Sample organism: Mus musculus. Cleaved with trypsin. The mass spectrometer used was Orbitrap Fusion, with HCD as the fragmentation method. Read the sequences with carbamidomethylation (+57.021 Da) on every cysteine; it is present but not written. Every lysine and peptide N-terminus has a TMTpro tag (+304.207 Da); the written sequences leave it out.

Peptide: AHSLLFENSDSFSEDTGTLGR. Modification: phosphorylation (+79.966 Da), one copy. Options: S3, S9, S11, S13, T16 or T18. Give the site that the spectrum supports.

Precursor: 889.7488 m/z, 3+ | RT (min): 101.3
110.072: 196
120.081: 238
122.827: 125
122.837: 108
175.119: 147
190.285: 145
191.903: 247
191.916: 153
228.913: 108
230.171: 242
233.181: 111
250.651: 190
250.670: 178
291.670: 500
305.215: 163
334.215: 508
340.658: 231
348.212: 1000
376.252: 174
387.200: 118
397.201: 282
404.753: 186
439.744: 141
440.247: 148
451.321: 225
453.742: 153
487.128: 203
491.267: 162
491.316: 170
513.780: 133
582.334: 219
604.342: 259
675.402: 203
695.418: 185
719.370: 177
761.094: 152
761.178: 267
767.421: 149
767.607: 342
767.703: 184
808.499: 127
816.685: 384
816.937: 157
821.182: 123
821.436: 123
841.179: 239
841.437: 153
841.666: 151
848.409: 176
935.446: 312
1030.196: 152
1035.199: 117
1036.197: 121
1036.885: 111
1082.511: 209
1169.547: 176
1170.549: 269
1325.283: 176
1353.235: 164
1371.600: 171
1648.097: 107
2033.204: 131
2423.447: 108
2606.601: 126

AHS[Phospho]LLFENSDSFSEDTGTLGR, with S3 as the site. A fit to b3²⁺ at 340.658, b4²⁺ at 397.201 and y13 at 1371.600 is obtained with S3 and not with S9. A modification at S3 accounts for b3²⁺ at 340.658, b4²⁺ at 397.201 and y13 at 1371.600, whereas one at S11 does not. For b3²⁺ at 340.658, b4²⁺ at 397.201 and y9 at 935.446, S3 gives a match and placement on S13 gives none.

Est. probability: 99%
Explained peaks:
- 175.119: y1
- 604.342: y6
- 719.370: y7
- 848.409: y8
- 935.446: y9
- 1082.511: y10
- 1169.547: y11
- 1371.600: y13
- 376.252: b1
- 340.658: b3²⁺
- 397.201: b4²⁺
- 453.742: b5²⁺
- 582.334: b3-H3PO4
- 291.670: b3-H3PO4²⁺
- 695.418: b4-H3PO4
- 348.212: b4-H3PO4²⁺
- 808.499: b5-H3PO4
- 404.753: b5-H3PO4²⁺
- 110.072: immonium H
- 120.081: immonium F
- 305.215: cleaved tag